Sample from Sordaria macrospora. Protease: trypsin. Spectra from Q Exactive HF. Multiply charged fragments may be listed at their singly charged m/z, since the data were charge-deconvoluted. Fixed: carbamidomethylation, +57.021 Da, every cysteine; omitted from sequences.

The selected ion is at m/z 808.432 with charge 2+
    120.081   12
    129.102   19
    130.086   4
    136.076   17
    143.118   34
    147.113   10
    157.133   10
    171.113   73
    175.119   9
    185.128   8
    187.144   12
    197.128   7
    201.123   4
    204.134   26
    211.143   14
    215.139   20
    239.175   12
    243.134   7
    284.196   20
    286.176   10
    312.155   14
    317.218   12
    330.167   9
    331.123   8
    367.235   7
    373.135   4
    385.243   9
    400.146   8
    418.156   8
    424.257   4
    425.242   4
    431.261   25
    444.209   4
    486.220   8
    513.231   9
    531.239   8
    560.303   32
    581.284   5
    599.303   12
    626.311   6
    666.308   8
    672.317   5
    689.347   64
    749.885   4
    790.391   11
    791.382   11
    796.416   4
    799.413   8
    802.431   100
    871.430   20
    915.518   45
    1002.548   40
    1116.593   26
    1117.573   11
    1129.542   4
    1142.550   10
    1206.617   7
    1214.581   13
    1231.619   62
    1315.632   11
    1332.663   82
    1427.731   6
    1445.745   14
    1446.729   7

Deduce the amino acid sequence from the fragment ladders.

For the precursor at m/z 808.432 in charge state 2+, the neutral mass is 1614.849 Da.

With water plus a proton (19.018) as the starting point, the y ladder from the C-terminus reads:
y1 147.113: +128.095 = K
y2 204.134: +57.021 = G
y3 317.218: +113.084 = L/I
y4 431.261: +114.043 = N
y5 560.303: +129.042 = E
y6 689.347: +129.044 = E
y7 802.431: +113.084 = L/I
y8 915.518: +113.087 = L/I
y9 1002.548: +87.030 = S
y10 1116.593: +114.045 = N
y11 1231.619: +115.026 = D
y12 1332.663: +101.044 = T
y13 1445.745: +113.082 = L/I
Spacing between the final y ion and MH+: 170.11 = a gap consistent with A + V, or G + L/I

Reading from the N-terminal end, the b series starts at a proton (1.007):
b2 171.113: +170.106 = a gap consistent with A + V, or G + L/I
b3 284.196: +113.083 = L/I
b4 385.243: +101.047 = T

Sequence with mass gaps: [170.106]LTDNSLLEENLGK. L stands for leucine or isoleucine, which have the same mass.

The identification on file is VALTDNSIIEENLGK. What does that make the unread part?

- VA: calculated 170.106, observed 170.106
The whole peptide comes to 1614.846 Da, against 1614.849 measured.

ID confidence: 0.99
Annotated peaks: y1-H2O (129.102); y1-NH3 (130.086); a2 (143.118); y1 (147.113); internal AL-CO (157.133); b2 (171.113); internal AL (185.128); internal LT-CO (187.144); internal LT-H2O (197.128); internal SI (201.123); y2 (204.134); internal LT (215.139); internal IE (243.134); b3 (284.196); internal ALT (286.176); internal LTD-H2O (312.155); y3 (317.218); internal LTD (330.167); internal TDN (331.123); b4-H2O (367.235); internal EEN (373.135); b4 (385.243); internal TDNS (418.156); y4 (431.261); internal LTDN (444.209); internal IEEN (486.220); y5 (560.303); y6-NH3 (672.317); y6 (689.347); y14-H2O 2+ (749.885); b8-H2O (796.416); y7 (802.431); y8 (915.518); y9 (1002.548); y10 (1116.593); y11-NH3 (1214.581); y11 (1231.619); y12-NH3 (1315.632); y12 (1332.663); y13-H2O (1427.731); y13 (1445.745)